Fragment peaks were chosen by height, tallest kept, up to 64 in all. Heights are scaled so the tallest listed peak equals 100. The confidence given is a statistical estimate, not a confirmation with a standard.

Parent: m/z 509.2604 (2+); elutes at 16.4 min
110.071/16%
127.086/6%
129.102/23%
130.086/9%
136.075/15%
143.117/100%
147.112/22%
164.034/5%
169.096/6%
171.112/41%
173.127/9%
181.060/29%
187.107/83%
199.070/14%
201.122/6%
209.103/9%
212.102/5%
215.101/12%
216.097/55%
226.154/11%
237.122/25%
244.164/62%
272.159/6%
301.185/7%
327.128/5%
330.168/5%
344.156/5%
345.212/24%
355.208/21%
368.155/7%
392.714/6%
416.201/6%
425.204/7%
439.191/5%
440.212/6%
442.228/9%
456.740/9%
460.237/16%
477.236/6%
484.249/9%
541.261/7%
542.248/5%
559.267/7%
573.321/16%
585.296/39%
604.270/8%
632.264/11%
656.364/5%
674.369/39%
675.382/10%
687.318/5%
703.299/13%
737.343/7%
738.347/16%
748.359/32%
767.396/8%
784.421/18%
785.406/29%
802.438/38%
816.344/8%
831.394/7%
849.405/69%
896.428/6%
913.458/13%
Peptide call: SQQTLDTPK
Posterior probability: 0.99
Theoretical neutral mass: 1016.5138 Da
Error: -7.5 ppm
Intensity explained: 35%
Bonds covered: 7 of 8
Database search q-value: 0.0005
From protein: Ubiquitin-associated protein 2 (UBAP2, Q5T6F2)
Location: 651-659
Protein's organism: Homo sapiens
Precursor neutral mass: 1016.506 Da
Order taken from the database: S1-Q2
Ions assigned: 147.112: y1, 244.164: y2, 345.212: y3, 460.237: y4, 573.321: y5, 674.369: y6, 216.097: b2, 344.156: b3, 129.102: y1-H2O, 130.086: y1-NH3, 226.154: y2-H2O, 442.228: y4-H2O, 656.364: y6-H2O, 784.421: y7-H2O, 785.406: y7-NH3, 392.714: y7-H2O(2+), 913.458: y8-NH3, 456.740: y8-H2O(2+), 199.070: b2-NH3, 327.128: b3-NH3, 541.261: b5-NH3

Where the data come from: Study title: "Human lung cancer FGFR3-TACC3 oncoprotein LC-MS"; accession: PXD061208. Biological source: Homo sapiens. Peptides were generated by digestion with trypsin. Instrument = Orbitrap Exploris 480; fragmentation = HCD.